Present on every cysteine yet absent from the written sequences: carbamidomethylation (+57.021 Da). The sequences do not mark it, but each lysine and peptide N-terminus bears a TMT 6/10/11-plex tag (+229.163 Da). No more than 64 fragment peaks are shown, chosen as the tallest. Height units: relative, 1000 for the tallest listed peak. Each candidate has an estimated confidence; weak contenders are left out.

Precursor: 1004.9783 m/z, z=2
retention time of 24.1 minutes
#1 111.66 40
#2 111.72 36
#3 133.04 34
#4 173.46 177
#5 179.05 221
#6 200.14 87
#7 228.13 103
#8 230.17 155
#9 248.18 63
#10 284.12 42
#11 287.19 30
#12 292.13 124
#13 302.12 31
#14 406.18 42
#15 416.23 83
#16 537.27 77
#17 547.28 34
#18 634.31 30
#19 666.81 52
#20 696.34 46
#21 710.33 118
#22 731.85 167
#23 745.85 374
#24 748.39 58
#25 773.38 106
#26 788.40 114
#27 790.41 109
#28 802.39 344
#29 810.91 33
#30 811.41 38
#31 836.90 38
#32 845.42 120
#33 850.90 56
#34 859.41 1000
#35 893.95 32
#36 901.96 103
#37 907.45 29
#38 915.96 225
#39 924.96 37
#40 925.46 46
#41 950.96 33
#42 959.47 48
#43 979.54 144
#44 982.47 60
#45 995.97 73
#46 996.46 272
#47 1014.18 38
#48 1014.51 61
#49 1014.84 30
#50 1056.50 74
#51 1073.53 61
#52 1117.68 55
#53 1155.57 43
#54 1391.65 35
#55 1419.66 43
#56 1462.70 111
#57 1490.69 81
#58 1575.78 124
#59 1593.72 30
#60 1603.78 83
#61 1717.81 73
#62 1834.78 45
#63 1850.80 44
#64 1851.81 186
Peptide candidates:
1. GEMSRPGEVCSALNLC (prob. 99%)
Formula: C78[13C]4H138N23[15N]O28S3
Explained intensity: 70%
Protein's organism: Homo sapiens
Measured neutral mass: 2007.942 Da
Termini: one end was not made by the enzyme
Residues the ladder does not order: P6-E8, V9-C10
Labelled peaks: 179.05 is y1 | 292.13 is y2 | 406.18 is y3 | 1593.72 is y14 | 287.19 is b1 | 416.23 is b2 | 547.28 is b3 | 634.31 is b4 | 790.41 is b5 | 1073.53 is b8 | 537.27 is b8++ | 666.81 is b10++ | 1419.66 is b11 | 710.33 is b11++ | 1490.69 is b12 | 745.85 is b12++ | 1603.78 is b13 | 802.39 is b13++ | 1717.81 is b14 | 859.41 is b14++ | 915.96 is b15++ | 773.38 is b5-NH3 | 1056.50 is b8-NH3 | 1155.57 is b9-NH3 | 850.90 is b14-NH3++ | 907.45 is b15-NH3++ | 1391.65 is a11 | 1462.70 is a12 | 1575.78 is a13 | 995.97 is parent-H2O++ | 996.46 is parent-NH3++ | 200.14 is internal LN-CO | 228.13 is internal LN | 284.12 is internal PGE | 133.04 is C(cam) immonium | 230.17 is cleaved tag

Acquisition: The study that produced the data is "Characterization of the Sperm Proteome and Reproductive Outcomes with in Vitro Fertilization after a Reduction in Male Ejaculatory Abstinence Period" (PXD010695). Derived from Homo sapiens. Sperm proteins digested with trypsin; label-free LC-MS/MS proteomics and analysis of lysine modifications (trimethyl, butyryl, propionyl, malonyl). The sample: material: sperm from semen; clinical group: normal. Digestion of the proteins employed trypsin. Peptides were fragmented with HCD and the spectra were recorded on Orbitrap Fusion.